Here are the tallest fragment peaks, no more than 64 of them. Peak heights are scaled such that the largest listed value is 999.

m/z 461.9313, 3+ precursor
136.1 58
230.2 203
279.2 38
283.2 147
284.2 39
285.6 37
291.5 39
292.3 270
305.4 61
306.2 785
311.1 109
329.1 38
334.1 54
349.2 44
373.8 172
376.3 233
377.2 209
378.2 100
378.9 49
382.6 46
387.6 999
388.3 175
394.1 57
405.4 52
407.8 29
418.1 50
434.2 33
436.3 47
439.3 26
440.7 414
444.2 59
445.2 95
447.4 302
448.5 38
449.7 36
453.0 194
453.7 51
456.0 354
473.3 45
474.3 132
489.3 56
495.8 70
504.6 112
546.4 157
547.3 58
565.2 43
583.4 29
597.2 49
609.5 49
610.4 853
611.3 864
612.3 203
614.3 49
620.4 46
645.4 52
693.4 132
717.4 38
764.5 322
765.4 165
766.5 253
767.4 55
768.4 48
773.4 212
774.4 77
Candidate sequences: {"[+229.1629]-FPHYFSK[+229.1629]": "good"}
Molecular formula: C63[13C]8H100N12[15N]2O14 | Monoisotopic mass: 1382.7753 Da | Error: -2.3 ppm | Matched intensity: 47% | Bond coverage: 4 of 6 | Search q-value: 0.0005 | Measured neutral mass: 1382.772 Da | Order taken from the database: F1-P2, F5-S6
Annotation:
- y1, 376.3
- y3, 610.4
- y4, 773.4
- b2, 474.3
- b3, 611.3
- b3++, 306.2
- y2-H2O, 445.2
- a1, 349.2
- a3, 583.4
- b4++ or y4++, 387.6
- y6++ or b6++, 504.6
- Y immonium, 136.1
- b3 iso1, 612.3

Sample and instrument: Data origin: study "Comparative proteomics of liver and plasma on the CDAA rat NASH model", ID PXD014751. Sample origin: Rattus norvegicus. Sample details: strain: Han Wistar (RjHan:WI); time: 12 weeks on diet; diet: CDAA and CSAA animals mixed in one TMT plex. Proteins were cut into peptides with trypsin. Spectra were acquired by CID fragmentation; the instrument was Orbitrap Fusion Lumos. Fragments were measured at unit resolution, so match them within 0.5 m/z.